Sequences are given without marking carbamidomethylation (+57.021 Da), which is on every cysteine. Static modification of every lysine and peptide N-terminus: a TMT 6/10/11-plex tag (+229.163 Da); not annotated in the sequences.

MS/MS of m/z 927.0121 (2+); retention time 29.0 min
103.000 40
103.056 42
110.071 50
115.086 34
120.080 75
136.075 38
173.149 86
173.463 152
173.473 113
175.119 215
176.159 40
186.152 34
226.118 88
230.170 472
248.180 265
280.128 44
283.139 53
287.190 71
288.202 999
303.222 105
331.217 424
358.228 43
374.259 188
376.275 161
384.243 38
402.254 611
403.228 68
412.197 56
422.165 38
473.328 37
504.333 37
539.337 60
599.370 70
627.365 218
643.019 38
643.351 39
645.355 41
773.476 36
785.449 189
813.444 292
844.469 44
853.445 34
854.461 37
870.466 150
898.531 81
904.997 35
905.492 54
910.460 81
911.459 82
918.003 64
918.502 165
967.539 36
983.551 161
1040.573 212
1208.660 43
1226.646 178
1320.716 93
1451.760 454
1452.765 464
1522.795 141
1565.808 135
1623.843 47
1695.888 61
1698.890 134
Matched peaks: 175.119 (y1 +R), 288.202 (y2 +L), 403.228 (y3 +D), 645.355 (y5 +LE), 870.466 (y7 +PQ), 1040.573 (y9 +IG), 1226.646 (y10 +W), 1451.760 (y12 +PQ), 1522.795 (y13 +A), 331.217 (b1 +T), 402.254 (b2 +A), 627.365 (b4 +PQ), 813.444 (b5 +W), 983.551 (b7 +IG), 1208.660 (b9 +PQ), 1565.808 (b12 +LED), 853.445 (y7-NH3), 910.460 (y8-NH3), 384.243 (b2-H2O), 303.222 (a1), 374.259 (a2), 599.370 (a4), 785.449 (a5), 918.003 (parent-H2O^2), 918.502 (parent-NH3^2), 226.118 (int. PQ), 283.139 (int. GPQ), 412.197 (int. PQW), 230.170 (cleaved tag), 911.459 (y8-NH3 isotope), 1452.765 (y12 isotope)
Possible sequences:
* TAPQWIGPQLEDLR [99%]
Elemental formula: C81[13C]4H134N21[15N]O24
Theoretical neutral mass: 1852.0046 Da
Error: +2.7 ppm
Matched intensity: 75%
Bonds covered: 9 of 13
Observed mass: 1852.010 Da
Order not shown by the fragments: P3-Q4, I6-G7, P8-Q9, L10-E11

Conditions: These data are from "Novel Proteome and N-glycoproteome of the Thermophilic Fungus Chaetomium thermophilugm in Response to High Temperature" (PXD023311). The sample was obtained from Thermochaetoides thermophila. Experimental condition: strain: CGMCC 3.17990; material: mycelium; medium: CCM medium; time: 3 days growth; temperature: 30, 50 and 55 °C mixed in one TMT set; fraction: 5. Enzymatic digestion was performed using trypsin. Fragmentation by HCD; spectra measured on Q Exactive Plus.